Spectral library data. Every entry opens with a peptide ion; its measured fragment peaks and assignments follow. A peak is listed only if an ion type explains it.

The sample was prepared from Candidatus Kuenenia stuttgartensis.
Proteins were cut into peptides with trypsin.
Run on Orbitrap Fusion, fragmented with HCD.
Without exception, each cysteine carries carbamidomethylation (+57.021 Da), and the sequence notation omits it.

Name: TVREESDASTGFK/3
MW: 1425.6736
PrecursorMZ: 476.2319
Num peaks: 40
120.082 26 immonium F
129.103 31 y1-H2O
130.087 17 y1-NH3
147.114 36 y1
159.077 11 int(AS)
173.129 100 a2
201.125 17 b2
203.067 9 int(SD)
228.099 11 int(STG-H2O)
246.110 6 int(STG)
294.183 29 y2
351.204 48 y3
357.226 13 b3
409.190 6 b7^2+
415.196 12 int(REE)
452.253 53 y4
458.275 7 a4
486.269 21 b4
502.228 8 int(REES)
514.264 8 int(VREE)
521.274 7 y5-H2O
539.285 90 y5
587.318 18 a5
592.312 7 y6-H2O
597.302 6 b5-H2O
604.784 13 y11-H2O^2+
610.323 57 y6
613.789 45 y11^2+
615.313 39 b5
654.319 8 y12-H2O^2+
663.323 20 y12^2+
674.350 6 a6
684.331 9 b6-H2O
702.345 11 b6
725.350 33 y7
799.362 19 b7-H2O
812.383 16 y8
817.373 97 b7
888.410 13 b8
957.432 6 b9-H2O
Estimated confidence: 99%